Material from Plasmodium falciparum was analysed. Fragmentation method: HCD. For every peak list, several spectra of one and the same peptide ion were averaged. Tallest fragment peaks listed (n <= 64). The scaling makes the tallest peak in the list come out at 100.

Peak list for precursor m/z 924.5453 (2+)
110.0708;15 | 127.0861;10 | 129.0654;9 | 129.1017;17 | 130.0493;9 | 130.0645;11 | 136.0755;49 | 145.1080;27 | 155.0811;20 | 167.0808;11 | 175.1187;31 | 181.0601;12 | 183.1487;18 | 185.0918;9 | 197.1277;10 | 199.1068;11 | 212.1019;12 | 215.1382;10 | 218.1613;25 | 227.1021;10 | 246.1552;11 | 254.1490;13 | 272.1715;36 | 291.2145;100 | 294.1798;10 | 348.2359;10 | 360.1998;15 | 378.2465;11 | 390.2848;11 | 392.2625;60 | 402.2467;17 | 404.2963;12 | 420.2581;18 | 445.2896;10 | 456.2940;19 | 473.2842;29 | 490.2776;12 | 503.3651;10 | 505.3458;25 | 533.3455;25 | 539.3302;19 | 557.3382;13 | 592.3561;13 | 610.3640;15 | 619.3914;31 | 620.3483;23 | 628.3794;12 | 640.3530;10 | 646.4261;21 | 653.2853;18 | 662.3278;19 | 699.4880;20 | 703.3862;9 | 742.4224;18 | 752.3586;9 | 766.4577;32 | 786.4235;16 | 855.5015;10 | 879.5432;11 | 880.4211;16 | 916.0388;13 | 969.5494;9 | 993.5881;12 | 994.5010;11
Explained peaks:
| m/z | ion |
|---|---|
| 291.21 | y1 |
| 392.26 | y2 |
| 505.35 | y3 |
| 619.39 | y4 |
| 766.46 | y5 |
| 879.54 | y6 |
| 993.59 | y7 |
| 246.16 | b1 |
| 456.29 | b3 |
| 557.34 | b4 |
| 628.38 | b5 |
| 742.42 | b6 |
| 855.50 | b7 |
| 969.55 | b8 |
| 539.33 | b4-18 |
| 610.36 | b5-18 |
| 218.16 | a1 |
| 916.04 | parent-17^2 |
| 145.11 | intact tag |
What it could be: {"[iTRAQ4plex]-TPLTANLNIFNLTK[iTRAQ4plex]": "99%"}
Formula: C79[13C]6H142N20[15N]2O23
Intensity explained: 40%
Backbone bonds with an ion: 12 of 13
Order not shown by the fragments: P2-L3